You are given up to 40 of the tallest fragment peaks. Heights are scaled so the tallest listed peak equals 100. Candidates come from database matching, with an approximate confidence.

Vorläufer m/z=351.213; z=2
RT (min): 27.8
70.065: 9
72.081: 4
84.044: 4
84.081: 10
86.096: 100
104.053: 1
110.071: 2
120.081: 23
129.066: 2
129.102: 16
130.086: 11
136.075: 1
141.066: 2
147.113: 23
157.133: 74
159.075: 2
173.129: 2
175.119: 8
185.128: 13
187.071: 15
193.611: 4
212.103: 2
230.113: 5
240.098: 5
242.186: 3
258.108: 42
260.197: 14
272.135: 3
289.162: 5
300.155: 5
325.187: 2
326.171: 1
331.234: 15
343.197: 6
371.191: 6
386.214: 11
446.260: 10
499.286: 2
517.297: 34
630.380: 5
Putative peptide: ALADALK (confident, 99%)
Modifications: none
Chemical formula: C31H56N8O10
Theoretical neutral mass: 700.4119 Da
Matched intensity: 81%
Cleavages seen: 6 of 6
Protein's organism: Toxoplasma gondii
Measured neutral mass: 700.411 Da
Order not fixed by the main ion series: none
Fragment annotation: {"84.081": "imm(K-NH3)", "86.096": "imm(L/I)", "129.102": "y1-H2O", "130.086": "y1-NH3", "147.113": "y1", "157.133": "a2", "159.075": "AD-CO internal", "185.128": "b2", "187.071": "AD internal", "242.186": "y2-H2O", "258.108": "ADA internal", "260.197": "y2", "300.155": "LAD internal", "331.234": "y3", "343.197": "a4", "371.191": "b4", "446.260": "y4", "499.286": "y5-H2O", "517.297": "y5", "630.380": "y6"}

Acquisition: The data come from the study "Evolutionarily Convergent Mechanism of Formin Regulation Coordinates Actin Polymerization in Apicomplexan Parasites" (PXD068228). Species: Toxoplasma gondii ME49. The sample: strain: ME49; extract: in-gel tryptic digest. Digestion was done with trypsin. Data were collected on Orbitrap Eclipse.